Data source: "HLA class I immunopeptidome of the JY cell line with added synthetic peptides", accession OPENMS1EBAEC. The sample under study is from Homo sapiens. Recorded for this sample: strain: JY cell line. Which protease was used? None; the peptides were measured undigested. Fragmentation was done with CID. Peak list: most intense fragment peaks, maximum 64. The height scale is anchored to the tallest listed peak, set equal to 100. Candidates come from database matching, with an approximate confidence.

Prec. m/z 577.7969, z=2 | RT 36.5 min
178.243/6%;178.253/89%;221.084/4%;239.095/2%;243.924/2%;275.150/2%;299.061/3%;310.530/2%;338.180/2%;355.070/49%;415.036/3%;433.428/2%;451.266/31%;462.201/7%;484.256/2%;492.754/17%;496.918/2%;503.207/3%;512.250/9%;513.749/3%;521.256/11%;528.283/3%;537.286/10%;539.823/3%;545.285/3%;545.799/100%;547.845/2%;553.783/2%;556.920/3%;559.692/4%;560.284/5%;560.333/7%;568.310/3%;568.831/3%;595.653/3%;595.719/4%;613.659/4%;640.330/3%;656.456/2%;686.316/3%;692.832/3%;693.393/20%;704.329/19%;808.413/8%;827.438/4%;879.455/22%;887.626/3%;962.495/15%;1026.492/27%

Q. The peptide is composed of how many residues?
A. 9 residues in total.

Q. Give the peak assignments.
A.
  451.27 y3
  693.39 y5
  808.41 y6
  879.46 y7
  1026.49 y8
  513.75 y8^2
  462.20 b4
  704.33 b6
  512.25 b8^2
  962.50 y8-CH4SO
  640.33 b6-CH4SO
  686.32 b6-H2O
  545.80 precursor-CH4SO^2

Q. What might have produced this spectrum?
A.
  KM(+15.99)ADIEYRL [99%]

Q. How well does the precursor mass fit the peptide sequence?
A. The m/z should be 577.7973 in theory, so the error is -0.8 ppm.

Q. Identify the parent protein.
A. Replication factor C subunit 5 (RFC5, P40937), residues 304 to 312.

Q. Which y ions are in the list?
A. y3, y5, y6, y7 and y8.

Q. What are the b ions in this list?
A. b4, b6 and b8.